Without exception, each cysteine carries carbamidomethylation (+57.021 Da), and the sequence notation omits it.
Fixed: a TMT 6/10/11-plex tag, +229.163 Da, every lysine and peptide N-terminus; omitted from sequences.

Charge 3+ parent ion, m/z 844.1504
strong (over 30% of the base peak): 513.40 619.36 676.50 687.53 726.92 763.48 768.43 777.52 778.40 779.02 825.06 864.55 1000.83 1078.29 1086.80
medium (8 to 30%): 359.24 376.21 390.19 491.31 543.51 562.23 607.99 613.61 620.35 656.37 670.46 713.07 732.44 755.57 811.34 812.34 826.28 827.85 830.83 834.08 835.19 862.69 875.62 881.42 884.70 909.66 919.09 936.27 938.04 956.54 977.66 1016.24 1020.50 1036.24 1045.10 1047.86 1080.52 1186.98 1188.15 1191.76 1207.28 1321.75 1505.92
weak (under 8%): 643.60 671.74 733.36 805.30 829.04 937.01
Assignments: y1 at 376.21, y2 at 491.31, y3 at 619.36, y4 at 676.50, y5 at 763.48, y6 at 864.55, y7 at 977.66, y9 at 1191.76, y12 at 1505.92, y13(2+) at 811.34, y16(2+) at 1086.80, b1 at 359.24, b5(2+) at 513.40, b8(2+) at 670.46, b9(2+) at 726.92, b10(2+) at 777.52, b11(2+) at 834.08, b12(2+) at 884.70, b14(2+) at 956.54, b15(2+) at 1020.50, b16(2+) at 1078.29, b11-H2O(2+) at 825.06, b12-H2O(2+) at 875.62, b13-H2O(2+) at 919.09, y3 iso1 at 620.35
Best match: EPKPDSNLLTITSGQDK
Confidence in the match: very high, 99%
Modifications: only the fixed ones | Monoisotopic mass: 2529.4259 Da | Mass error: +1.4 ppm | Explained intensity: 49% | Bonds covered: 12 of 16 | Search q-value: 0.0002 | Species: Homo sapiens | Measured neutral mass: 2529.429 Da

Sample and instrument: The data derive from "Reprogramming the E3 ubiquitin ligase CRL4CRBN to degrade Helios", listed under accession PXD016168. The sample was sourced from Homo sapiens. Recorded for this sample: run type: fraction series; strain: Jurkat; material: cells; health: T-cell acute lymphoblastic leukemia cell line; time: 4 hours; tmt channels: vehicle (DMSO) x3, ALV1 1 µM, ALV2 1 µM; fraction: 22. For digestion, trypsin was used. Spectra were recorded on Orbitrap Fusion Lumos using CID fragmentation. Expect fragment mass errors of up to 0.5 m/z.